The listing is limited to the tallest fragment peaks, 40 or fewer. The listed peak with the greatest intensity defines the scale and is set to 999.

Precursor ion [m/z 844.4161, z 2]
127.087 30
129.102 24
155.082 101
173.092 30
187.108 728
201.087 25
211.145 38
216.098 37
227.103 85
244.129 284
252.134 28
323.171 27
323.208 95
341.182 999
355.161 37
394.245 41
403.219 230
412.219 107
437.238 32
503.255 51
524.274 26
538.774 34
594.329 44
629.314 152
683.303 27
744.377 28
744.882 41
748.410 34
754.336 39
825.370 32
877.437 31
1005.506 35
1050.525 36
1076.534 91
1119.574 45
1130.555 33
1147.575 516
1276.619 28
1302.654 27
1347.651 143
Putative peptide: AEPPKAPEQEQAAPGPA
Confidence: very likely
Competing matches: AEPPKAPEQQEAAPGPA (long shot)
The order of two neighbouring residues is in doubt.
Molecular formula: C73H114N20O26
Theoretical neutral mass: 1686.8213 Da
Share of listed intensity explained: 66%
Cleavages seen: 6 of 16
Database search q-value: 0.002
Protein: Brain acid soluble protein 1 (BASP1, P80723)
Location: 98-114
Organism: Homo sapiens
Precursor neutral mass: 1686.818 Da
Order not shown by the fragments: A1-E2, P3-A6, P7-A12, P16-A17
Fragment assignments for the leading candidate: 127.09 -> int PG-CO; 155.08 -> int PG; 173.09 -> a2; 187.11 -> y2; 201.09 -> b2; 227.10 -> int EP; 244.13 -> y3; 252.13 -> int PGP; 323.17 -> y4-H2O; 323.21 -> int PPK; 341.18 -> y4; 355.16 -> int PEQ; 394.25 -> int PPKA; 412.22 -> y5; 594.33 -> b6; 683.30 -> int PEQEQA; 744.38 -> y15²⁺; 744.88 -> y15²⁺ isotope; 1276.62 -> b12; 1347.65 -> b13

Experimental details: The sample was prepared from Homo sapiens. The sample: material: lens fiber cells; extract: urea-insoluble fraction. Proteins were cut into peptides with trypsin. MS2 spectra: HCD, acquired on Q Exactive.